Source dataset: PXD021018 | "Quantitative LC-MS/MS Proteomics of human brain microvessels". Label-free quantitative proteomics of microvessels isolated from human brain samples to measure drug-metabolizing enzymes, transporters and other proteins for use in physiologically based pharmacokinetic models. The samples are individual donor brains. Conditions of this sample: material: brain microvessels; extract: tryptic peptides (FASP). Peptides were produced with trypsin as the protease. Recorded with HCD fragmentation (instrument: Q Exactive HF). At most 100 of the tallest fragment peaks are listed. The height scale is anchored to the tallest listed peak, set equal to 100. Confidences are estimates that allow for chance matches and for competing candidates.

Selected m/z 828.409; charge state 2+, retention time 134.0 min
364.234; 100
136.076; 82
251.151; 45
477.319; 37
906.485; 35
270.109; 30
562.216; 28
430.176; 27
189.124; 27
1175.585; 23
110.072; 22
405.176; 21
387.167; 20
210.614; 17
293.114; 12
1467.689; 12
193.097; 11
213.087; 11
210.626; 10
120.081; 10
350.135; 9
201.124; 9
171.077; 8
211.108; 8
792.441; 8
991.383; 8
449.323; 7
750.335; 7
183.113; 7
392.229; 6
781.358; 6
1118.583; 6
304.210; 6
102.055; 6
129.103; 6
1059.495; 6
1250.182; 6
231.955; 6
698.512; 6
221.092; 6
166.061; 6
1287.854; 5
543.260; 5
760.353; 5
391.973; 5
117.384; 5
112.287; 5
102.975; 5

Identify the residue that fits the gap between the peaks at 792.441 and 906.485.
The difference is 114.044, which corresponds to asparagine (N), residue mass 114.043.

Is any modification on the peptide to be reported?
No, nothing to report.

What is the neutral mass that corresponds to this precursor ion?
1654.803 Da. Working: subtract the proton mass 1.00728 from the m/z, then multiply by 2.

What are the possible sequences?
IHLLPSMNPDGYEVA - almost certain

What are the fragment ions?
{"102.055": "imm(E)", "110.072": "imm(H)", "136.076": "imm(Y)", "189.124": "y(2)", "193.097": "GY-CO internal", "213.087": "PD internal", "221.092": "GY internal", "251.151": "b(2)", "270.109": "PDG internal", "293.114": "YE internal", "350.135": "GYE internal", "364.234": "b(3)", "430.176": "PSMN internal", "449.323": "a(4)", "477.319": "b(4)", "562.216": "PDGYE internal", "750.335": "y(7)", "792.441": "b(7)", "906.485": "b(8)", "1118.583": "b(10)", "1175.585": "b(11)", "1467.689": "b(13)"}

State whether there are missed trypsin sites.
No, none.

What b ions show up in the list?
b2, b3, b4, b7, b8, b10, b11 and b13.

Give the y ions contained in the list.
y2 and y7.